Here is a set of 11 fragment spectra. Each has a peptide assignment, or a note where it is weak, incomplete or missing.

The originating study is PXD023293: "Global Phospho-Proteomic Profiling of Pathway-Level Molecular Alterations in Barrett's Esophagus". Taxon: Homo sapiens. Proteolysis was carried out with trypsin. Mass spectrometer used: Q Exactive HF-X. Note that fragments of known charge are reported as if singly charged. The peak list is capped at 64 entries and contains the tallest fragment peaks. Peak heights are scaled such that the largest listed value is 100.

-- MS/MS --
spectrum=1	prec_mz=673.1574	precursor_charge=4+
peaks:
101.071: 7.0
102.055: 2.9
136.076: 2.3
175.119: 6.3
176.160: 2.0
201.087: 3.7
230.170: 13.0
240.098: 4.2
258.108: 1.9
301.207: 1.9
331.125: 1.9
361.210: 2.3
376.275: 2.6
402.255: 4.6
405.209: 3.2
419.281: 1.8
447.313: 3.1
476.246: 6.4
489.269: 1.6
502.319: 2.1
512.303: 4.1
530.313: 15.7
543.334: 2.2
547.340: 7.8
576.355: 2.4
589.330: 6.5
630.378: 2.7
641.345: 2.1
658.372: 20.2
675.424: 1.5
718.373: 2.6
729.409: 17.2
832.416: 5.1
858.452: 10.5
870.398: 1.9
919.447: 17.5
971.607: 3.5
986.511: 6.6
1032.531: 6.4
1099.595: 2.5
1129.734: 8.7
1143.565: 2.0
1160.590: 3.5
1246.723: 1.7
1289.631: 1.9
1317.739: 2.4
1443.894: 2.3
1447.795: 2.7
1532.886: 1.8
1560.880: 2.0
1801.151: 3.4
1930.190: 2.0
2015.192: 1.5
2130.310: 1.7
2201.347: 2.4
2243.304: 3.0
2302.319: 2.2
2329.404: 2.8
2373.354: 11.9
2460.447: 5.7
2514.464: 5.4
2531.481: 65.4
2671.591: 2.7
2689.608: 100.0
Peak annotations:
376.275	y1 +K[+229.1629]
447.313	y2 +A
576.355	y3 +E
675.424	y4 +V
1129.734	y6 +PK[+229.1629]
1443.894	y10
1801.151	y11 +K[+229.1629]
1930.190	y12 +E
2130.310	y14 +SI
2201.347	y15 +A
2329.404	y16 +Q
361.210	b1 +[+229.1629]-M
489.269	b2 +Q
1246.723	b7
1447.795	b10 +GGS
1560.880	b11 +L
2015.192	b13 +PK[+229.1629]
2243.304	b15 +VE
1532.886	a11
2689.608	parent
101.071	imm Q
102.055	imm E
230.170	whole tag
Suggested sequence: [+229.1629]-MQASIEK[+229.1629]GGSLPK[+229.1629]VEAK[+229.1629] (confidence 90%)
Molecular formula: C108[13C]16H213N25[15N]4O33S
Error: -0.5 ppm
Share of listed intensity explained: 38%
Cleavages seen: 12 of 16
Taxon: Homo sapiens
Precursor neutral mass: 2688.600 Da

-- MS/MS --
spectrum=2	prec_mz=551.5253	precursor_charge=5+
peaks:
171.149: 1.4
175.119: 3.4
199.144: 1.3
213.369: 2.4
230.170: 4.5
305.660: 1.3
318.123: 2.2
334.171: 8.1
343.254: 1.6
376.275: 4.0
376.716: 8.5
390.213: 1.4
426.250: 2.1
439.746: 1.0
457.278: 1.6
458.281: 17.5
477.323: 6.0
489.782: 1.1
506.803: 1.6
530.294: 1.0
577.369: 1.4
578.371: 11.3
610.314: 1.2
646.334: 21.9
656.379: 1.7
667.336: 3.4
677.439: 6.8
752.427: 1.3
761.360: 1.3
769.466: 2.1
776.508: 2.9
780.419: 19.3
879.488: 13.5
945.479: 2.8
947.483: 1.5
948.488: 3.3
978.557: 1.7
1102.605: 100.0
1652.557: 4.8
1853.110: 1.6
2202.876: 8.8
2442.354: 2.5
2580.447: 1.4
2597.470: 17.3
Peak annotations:
376.275	y1 +K[+229.1629]
1853.110	y10
646.334	b10^2+
230.170	whole tag
Suggested sequence: [+229.1629]-ASRDEIFATAK[+229.1629]ENEK[+229.1629]K[+229.1629] (confidence 60%); something else (confidence 40%)
Precursor neutral mass: 2752.590 Da

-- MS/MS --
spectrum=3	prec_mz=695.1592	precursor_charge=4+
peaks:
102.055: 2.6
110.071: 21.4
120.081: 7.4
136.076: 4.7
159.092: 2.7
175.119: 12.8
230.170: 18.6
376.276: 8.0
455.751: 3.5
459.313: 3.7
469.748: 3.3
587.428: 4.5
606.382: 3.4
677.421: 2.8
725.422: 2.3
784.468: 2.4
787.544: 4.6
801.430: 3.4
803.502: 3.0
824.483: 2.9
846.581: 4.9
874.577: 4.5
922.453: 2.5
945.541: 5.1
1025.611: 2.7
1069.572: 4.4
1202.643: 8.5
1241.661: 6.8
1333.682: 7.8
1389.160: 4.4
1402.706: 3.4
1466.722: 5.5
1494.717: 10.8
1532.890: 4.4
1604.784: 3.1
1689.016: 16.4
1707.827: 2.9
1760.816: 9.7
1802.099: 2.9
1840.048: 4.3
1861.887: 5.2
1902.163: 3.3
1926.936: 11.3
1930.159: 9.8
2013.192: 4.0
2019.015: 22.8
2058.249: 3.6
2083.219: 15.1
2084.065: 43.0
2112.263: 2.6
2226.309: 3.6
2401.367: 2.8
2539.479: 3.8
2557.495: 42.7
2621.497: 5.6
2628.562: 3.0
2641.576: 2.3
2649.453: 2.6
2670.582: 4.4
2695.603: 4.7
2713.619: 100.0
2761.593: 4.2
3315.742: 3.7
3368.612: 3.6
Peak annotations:
175.119	y1 +R
587.428	b1 +[+229.1629]-K[+229.1629]
787.544	b3 +IS
874.577	b4 +S
1689.016	b10
1802.099	b11 +L
1930.159	b12 +Q
784.468	y7-64
1025.611	y9-64
1840.048	y15-64
2013.192	b13-64
2112.263	b14-64
2226.309	b15-64
846.581	a4
1902.163	a12
230.170	whole tag
Suggested sequence: [+229.1629]-K[+229.1629]ISSPTGSK[+229.1629]DLQM[+15.9949]VNISLR (confidence 90%)
Molecular formula: C112[13C]12H216N29[15N]3O36S
Error: -0.4 ppm
Share of listed intensity explained: 19%
Cleavages seen: 7 of 18
Taxon: Homo sapiens
Precursor neutral mass: 2776.608 Da

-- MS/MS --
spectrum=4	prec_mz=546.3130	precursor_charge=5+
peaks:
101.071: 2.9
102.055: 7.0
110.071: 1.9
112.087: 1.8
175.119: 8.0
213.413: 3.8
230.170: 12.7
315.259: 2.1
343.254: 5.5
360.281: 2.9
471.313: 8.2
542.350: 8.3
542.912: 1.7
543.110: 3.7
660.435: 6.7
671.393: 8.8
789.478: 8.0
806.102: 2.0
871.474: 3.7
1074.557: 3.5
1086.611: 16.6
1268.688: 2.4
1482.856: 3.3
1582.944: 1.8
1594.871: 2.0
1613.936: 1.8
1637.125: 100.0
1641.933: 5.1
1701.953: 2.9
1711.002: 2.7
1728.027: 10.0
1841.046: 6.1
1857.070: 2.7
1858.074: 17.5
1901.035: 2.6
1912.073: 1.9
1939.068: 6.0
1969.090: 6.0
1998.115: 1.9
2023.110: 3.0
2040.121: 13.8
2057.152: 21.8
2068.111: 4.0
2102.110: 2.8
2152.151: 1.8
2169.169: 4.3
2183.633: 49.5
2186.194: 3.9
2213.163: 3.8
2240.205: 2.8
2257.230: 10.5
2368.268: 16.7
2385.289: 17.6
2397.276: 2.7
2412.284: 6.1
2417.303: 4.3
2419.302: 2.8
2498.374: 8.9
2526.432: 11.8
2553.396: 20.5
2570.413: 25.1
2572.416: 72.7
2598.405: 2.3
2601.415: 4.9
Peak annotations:
175.119	y1 +R
660.435	y3 +QK[+229.1629]
789.478	y4 +E
1086.611	y7 +PAE
1728.027	y10 +QK[+229.1629]R
1857.070	y11 +E
2057.152	y13 +AE
2186.194	y14 +E
2257.230	y15 +A
2385.289	y16 +Q
343.254	b1 +[+229.1629]-L
471.313	b2 +Q
542.350	b3 +A
671.393	b4 +E
871.474	b6 +AE
1641.933	b10
1939.068	b13 +PAE
2068.111	b14 +E
1582.944	y9-17
1711.002	y10-17
1969.090	y12-17
2040.121	y13-17
2169.169	y14-17
2240.205	y15-17
2368.268	y16-17
315.259	a1
1613.936	a10
542.912	parent-17^5+
101.071	imm Q
102.055	imm E
112.087	imm R-17
230.170	whole tag
543.110	parent-17^5+ isotope
Suggested sequence: [+229.1629]-LQAEAEEQK[+229.1629]RPAEEQK[+229.1629]R (confidence 99%)
Molecular formula: C108[13C]12H202N31[15N]3O37
Error: +0.1 ppm
Share of listed intensity explained: 39%
Cleavages seen: 10 of 16
Taxon: Homo sapiens
Precursor neutral mass: 2726.529 Da

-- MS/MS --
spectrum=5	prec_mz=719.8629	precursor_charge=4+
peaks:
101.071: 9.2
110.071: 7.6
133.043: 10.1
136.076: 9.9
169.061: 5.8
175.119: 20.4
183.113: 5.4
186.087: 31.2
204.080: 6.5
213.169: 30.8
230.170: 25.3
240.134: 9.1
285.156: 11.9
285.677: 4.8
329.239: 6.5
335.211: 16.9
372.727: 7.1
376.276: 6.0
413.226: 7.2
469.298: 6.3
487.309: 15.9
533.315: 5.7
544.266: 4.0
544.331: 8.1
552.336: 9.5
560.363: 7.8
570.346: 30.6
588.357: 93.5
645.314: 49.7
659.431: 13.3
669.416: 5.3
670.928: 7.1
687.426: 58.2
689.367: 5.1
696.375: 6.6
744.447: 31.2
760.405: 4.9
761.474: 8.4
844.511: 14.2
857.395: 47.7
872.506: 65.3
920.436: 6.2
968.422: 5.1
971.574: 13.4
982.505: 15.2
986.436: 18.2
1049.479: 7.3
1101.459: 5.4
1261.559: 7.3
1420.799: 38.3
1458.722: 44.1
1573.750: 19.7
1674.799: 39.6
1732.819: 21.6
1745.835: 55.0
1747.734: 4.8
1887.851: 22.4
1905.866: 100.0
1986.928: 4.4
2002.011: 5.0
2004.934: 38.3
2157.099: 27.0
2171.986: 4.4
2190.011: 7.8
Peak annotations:
175.119	y1 +R
413.226	y3 +HT
544.266	y4 +M
645.314	y5 +T
857.395	y7 +PD
986.436	y8 +E
1101.459	y9 +D
1458.722	y10 +K[+229.1629]
1573.750	y11 +D
1674.799	y12 +T
1745.835	y13 +A
1905.866	y14 +C[+57.0215]
2004.934	y15 +V
2190.011	y17 +GQ
329.239	b1 +[+229.1629]-V
487.309	b3 +GT
588.357	b4 +T
687.426	b5 +V
744.447	b6 +G
872.506	b7 +Q
971.574	b8 +V
968.422	y8-18
1887.851	y14-18
1986.928	y15-18
2171.986	y17-18
469.298	b3-18
570.346	b4-18
669.416	b5-18
560.363	a4
659.431	a5
844.511	a7
186.087	int(GQ)
285.156	int(VGQ)
689.367	int(TDK[+229.1629]D)
101.071	imm Q
110.071	imm H
133.043	imm C(cam)
230.170	whole tag
Suggested sequence: [+229.1629]-VGTTVGQVC[+57.0215]ATDK[+229.1629]DEPDTMHTR (confidence 99%)
Molecular formula: C113[13C]8H200N32[15N]2O42S2
Error: +0.5 ppm
Share of listed intensity explained: 77%
Cleavages seen: 18 of 21
Taxon: Homo sapiens
Precursor neutral mass: 2875.422 Da

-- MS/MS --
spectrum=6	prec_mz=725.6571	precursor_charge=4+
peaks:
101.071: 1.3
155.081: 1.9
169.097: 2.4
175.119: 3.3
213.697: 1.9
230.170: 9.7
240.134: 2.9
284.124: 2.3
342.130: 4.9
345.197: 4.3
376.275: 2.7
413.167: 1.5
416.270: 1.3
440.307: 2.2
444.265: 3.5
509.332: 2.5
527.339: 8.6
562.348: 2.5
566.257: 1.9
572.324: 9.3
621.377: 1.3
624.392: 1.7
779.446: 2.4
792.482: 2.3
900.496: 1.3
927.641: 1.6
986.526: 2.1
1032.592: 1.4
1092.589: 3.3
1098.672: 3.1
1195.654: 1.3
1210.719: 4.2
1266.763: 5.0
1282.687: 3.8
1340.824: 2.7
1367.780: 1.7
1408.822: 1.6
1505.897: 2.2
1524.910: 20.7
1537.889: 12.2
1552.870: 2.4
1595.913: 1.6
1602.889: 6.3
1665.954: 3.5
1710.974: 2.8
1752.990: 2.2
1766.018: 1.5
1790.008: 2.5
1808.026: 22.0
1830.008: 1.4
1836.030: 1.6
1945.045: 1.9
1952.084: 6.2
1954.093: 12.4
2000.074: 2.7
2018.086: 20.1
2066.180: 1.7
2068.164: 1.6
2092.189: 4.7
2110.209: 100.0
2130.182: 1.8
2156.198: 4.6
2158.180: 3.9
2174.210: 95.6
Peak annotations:
376.275	y1 +K[+229.1629]
927.641	y4 +PPK[+229.1629]
1340.824	y7 +PC[+57.0215]R
1524.910	y9 +PS
1710.974	y11 +GE
1808.026	y12 +P
440.307	b2 +[+229.1629]-PL
527.339	b3 +S
624.392	b4 +P
792.482	b6 +PA
1092.589	b9 +QGD
1790.008	y12-18
509.332	b3-18
101.071	imm Q
230.170	whole tag
Suggested sequence: [+229.1629]-PLSPPAQGDPGEPSPC[+57.0215]RPPK[+229.1629]K[+229.1629] (confidence 99%)
Molecular formula: C120[13C]12H214N31[15N]3O36S
Error: -0.0 ppm
Share of listed intensity explained: 19%
Cleavages seen: 10 of 20
Taxon: Homo sapiens
Precursor neutral mass: 2898.599 Da

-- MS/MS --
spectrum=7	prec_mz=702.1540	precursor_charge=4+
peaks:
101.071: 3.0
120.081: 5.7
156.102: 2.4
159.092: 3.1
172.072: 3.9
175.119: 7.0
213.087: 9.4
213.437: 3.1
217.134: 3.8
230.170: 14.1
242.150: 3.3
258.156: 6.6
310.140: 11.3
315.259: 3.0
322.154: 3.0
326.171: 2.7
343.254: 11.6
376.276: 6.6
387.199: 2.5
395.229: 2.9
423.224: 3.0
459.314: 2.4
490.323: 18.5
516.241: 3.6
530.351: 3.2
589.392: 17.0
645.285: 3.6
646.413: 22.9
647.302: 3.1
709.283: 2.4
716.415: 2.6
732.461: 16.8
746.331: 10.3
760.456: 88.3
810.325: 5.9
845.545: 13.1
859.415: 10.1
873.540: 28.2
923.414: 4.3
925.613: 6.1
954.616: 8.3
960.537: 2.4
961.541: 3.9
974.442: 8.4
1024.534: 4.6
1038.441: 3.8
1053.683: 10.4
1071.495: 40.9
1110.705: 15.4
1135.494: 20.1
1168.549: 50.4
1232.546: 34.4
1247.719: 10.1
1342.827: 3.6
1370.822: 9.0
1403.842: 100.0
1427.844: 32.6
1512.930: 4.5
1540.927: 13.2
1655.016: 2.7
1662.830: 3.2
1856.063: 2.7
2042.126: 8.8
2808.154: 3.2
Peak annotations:
376.276	y1 +K[+229.1629]
1024.534	y7
954.616	b5
1053.683	b6 +V
1110.705	b7 +G
1370.822	b9 +PY
1427.844	b10 +G
1540.927	b11 +L
459.314	y2-64
530.351	y3-64
716.415	y5-64
960.537	y7-64
1342.827	a9
1512.930	a11
101.071	imm Q
120.081	imm F
230.170	whole tag
Suggested sequence: [+229.1629]-K[+229.1629]GPNVVGPYGLLQPFADAM[+15.9949]K[+229.1629] (confidence 90%)
Molecular formula: C121[13C]12H212N27[15N]3O33S
Error: +0.1 ppm
Share of listed intensity explained: 18%
Cleavages seen: 8 of 19
Taxon: Homo sapiens
Precursor neutral mass: 2804.587 Da

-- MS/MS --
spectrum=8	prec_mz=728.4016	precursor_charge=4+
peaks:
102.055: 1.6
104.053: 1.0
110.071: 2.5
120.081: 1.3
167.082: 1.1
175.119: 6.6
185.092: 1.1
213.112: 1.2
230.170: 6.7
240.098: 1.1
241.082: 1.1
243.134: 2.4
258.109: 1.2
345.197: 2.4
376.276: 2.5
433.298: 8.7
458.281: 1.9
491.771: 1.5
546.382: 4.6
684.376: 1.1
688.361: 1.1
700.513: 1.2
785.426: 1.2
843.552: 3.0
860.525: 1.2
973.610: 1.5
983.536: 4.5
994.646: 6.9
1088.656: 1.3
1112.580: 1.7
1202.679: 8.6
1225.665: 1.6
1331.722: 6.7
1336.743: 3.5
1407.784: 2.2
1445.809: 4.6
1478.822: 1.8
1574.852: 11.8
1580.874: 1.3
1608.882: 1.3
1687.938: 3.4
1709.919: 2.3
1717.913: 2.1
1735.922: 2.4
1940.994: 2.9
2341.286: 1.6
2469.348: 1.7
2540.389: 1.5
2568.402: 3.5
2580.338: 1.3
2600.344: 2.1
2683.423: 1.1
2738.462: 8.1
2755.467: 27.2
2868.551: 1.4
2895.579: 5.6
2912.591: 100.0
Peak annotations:
175.119	y1 +R
491.771	y6^2+
345.197	b1 +[+229.1629]-D
860.525	b4 +GK[+229.1629]T
973.610	b5 +L
1202.679	b7 +ND
1331.722	b8 +E
102.055	imm E
104.053	imm M
120.081	imm F
230.170	whole tag
Suggested sequence: [+229.1629]-DGK[+229.1629]TLNDELEIIEGMK[+229.1629]FDR (confidence 90%)
Molecular formula: C119[13C]12H215N28[15N]3O40S
Error: -0.1 ppm
Share of listed intensity explained: 14%
Cleavages seen: 7 of 18
Taxon: Homo sapiens
Precursor neutral mass: 2909.577 Da

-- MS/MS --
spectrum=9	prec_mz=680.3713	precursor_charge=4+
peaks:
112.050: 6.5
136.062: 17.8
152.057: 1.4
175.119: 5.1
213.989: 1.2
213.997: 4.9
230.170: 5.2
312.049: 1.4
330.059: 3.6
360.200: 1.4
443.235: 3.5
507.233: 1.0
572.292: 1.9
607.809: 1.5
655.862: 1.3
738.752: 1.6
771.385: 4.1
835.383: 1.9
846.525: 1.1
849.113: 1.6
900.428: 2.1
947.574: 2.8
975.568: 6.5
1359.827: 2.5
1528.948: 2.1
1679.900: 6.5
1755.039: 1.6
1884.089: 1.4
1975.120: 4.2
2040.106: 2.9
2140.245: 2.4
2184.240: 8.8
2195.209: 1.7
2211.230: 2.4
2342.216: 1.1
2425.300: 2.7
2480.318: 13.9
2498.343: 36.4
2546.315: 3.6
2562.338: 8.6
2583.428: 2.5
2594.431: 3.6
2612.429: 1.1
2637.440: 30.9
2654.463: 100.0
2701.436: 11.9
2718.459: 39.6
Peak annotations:
175.119	y1 +R
360.200	y3 +AN
507.233	y4 +M[+15.9949]
835.383	y7 +GRD
846.525	b3 +[+229.1629]-MK[+229.1629]Q
975.568	b4 +E
1528.948	b7 +PVK[+229.1629]
1755.039	b9 +PE
1884.089	b10 +E
443.235	y4-64
771.385	y7-64
900.428	y8-64
1679.900	y13-64
2195.209	b13-17
947.574	a4
2718.459	parent
230.170	whole tag
Suggested sequence: [+229.1629]-MK[+229.1629]QEPVK[+229.1629]PEEGRDM[+15.9949]ANR (confidence 90%)
Molecular formula: C106[13C]12H199N30[15N]3O35S2
Error: -0.0 ppm
Share of listed intensity explained: 24%
Cleavages seen: 8 of 16
Taxon: Homo sapiens
Precursor neutral mass: 2717.456 Da

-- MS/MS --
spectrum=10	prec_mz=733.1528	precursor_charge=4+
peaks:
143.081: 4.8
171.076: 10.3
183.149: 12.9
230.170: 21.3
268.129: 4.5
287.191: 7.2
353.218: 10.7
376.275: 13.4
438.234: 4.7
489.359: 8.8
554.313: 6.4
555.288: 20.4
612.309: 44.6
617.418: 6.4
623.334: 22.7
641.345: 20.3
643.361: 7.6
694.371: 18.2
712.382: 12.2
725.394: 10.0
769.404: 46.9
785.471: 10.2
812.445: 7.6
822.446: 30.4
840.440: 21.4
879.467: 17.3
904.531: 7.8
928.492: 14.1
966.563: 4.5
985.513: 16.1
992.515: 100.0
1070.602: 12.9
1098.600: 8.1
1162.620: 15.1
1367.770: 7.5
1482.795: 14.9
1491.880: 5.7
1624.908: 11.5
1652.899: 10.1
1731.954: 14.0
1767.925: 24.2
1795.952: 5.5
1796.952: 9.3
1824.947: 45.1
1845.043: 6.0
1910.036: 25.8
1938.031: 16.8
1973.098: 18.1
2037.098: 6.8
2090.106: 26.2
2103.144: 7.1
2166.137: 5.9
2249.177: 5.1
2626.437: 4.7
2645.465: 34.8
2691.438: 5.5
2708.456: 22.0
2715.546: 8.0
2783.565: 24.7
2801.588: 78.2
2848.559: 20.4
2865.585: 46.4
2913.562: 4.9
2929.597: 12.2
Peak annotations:
376.275	y1 +K[+229.1629]
489.359	y2 +L
617.418	y3 +Q
904.531	b4
1162.620	b6 +EE
1795.952	b9 +K[+229.1629]M[+15.9949]E
2037.098	b11 +LQ
2166.137	b12 +E
623.334	y8-18^2+
1731.954	b9-64
1845.043	b10-64
1973.098	b11-64
2249.177	b13-64
2929.597	parent
230.170	whole tag
1796.952	b9 isotope
Suggested sequence: [+229.1629]-AMK[+229.1629]DEEK[+229.1629]M[+15.9949]ELQEM[+15.9949]QLK[+229.1629] (confidence 45%); [+229.1629]-AMK[+229.1629]DEEK[+229.1629]M[+15.9949]EIQEM[+15.9949]QLK[+229.1629] (confidence 45%)
Precursor neutral mass: 2928.582 Da

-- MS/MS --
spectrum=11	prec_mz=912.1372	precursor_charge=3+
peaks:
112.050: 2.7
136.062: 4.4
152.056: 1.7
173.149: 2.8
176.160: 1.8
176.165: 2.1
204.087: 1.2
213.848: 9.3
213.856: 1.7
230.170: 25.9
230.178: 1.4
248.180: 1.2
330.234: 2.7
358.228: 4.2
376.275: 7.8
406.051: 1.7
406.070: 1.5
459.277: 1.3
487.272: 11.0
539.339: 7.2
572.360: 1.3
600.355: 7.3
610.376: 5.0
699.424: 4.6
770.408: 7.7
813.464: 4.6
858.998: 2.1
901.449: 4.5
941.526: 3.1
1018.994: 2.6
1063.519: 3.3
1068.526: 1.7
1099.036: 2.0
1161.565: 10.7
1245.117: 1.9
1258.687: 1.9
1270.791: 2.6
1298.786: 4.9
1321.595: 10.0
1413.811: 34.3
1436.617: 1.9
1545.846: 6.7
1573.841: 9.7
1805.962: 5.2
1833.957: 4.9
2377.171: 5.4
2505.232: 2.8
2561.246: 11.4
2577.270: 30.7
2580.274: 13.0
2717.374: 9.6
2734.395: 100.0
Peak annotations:
376.275	y1 +K[+229.1629]
539.339	y2 +Y
610.376	y3 +A
770.408	y4 +C[+57.0215]
901.449	y5 +M
1161.565	y7 +PY
1321.595	y8 +C[+57.0215]
1436.617	y9 +D
2377.171	y15
358.228	b1 +[+229.1629]-Q
487.272	b2 +E
600.355	b3 +L
699.424	b4 +V
813.464	b5 +N
941.526	b6 +Q
1298.786	b7 +K[+229.1629]
1413.811	b8 +D
1573.841	b9 +C[+57.0215]
1833.957	b11 +PY
330.234	a1
459.277	a2
572.360	a3
1270.791	a7
1545.846	a9
1805.962	a11
2734.395	parent
230.170	whole tag
Suggested sequence: [+229.1629]-QELVNQK[+229.1629]DC[+57.0215]PYMC[+57.0215]AYK[+229.1629] (confidence 99%)
Molecular formula: C111[13C]12H195N26[15N]3O34S3
Error: +0.0 ppm
Share of listed intensity explained: 72%
Cleavages seen: 14 of 15
Taxon: Homo sapiens
Precursor neutral mass: 2733.390 Da